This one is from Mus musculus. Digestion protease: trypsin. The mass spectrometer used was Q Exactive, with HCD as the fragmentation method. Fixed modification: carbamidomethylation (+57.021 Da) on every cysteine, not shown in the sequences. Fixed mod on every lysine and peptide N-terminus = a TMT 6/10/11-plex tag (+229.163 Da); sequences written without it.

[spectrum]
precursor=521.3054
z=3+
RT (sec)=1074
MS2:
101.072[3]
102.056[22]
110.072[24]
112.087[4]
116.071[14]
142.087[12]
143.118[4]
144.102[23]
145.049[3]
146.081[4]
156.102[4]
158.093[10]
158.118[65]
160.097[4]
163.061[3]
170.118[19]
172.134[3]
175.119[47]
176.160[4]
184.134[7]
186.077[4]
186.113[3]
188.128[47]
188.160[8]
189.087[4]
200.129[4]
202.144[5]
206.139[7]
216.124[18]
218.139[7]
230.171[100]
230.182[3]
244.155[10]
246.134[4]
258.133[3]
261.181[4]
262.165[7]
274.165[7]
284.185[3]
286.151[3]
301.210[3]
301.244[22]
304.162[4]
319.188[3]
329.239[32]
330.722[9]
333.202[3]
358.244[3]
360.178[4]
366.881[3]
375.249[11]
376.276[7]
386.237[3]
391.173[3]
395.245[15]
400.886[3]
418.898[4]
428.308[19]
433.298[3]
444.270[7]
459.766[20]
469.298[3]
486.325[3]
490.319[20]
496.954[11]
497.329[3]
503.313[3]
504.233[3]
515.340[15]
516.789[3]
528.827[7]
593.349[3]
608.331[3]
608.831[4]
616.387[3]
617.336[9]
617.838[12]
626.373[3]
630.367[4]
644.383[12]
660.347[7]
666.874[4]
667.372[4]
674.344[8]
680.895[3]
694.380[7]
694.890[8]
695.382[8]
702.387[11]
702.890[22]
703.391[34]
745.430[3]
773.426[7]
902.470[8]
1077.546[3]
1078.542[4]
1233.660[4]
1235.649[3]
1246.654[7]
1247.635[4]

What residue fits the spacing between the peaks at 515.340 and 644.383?
Taking the difference yields 129.043, in agreement with glutamate (E), residue mass 129.043.

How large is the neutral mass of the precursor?
A neutral mass of 1560.894 Da follows from (m/z − 1.00728) × 3.

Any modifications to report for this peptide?
None.

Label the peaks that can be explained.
{"175.119": "y1+ +R", "330.722": "y3++ +KQ", "395.245": "y4++ +E", "459.766": "y5++ +E", "1233.660": "y8+ +VSE", "617.336": "y8++", "329.239": "b1+ +V", "428.308": "b2+ +V", "515.340": "b3+ +S", "644.383": "b4+ +E", "773.426": "b5+ +E", "902.470": "b6+ +E", "630.367": "b7++ +K", "158.093": "y1-NH3+", "286.151": "y2-NH3+", "386.237": "y4-H2O++", "608.331": "y8-H2O++", "497.329": "b3-H2O+", "626.373": "b4-H2O+", "301.244": "a1+", "616.387": "a4+", "745.430": "a5+", "101.072": "imm. Q", "102.056": "imm. E", "112.087": "imm. R-NH3", "230.171": "tag ion", "608.831": "y8-H2O++ isotope", "617.838": "y8++ isotope"}

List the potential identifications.
VVSEEEKQR (secure)

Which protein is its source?
Coiled-coil domain-containing protein 43 (Ccdc43, Q9CR29), residues 117 to 125.

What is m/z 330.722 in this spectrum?
m/z 330.722 is labelled y3++, which refers to the last 3 residues (KQR), charge 2+.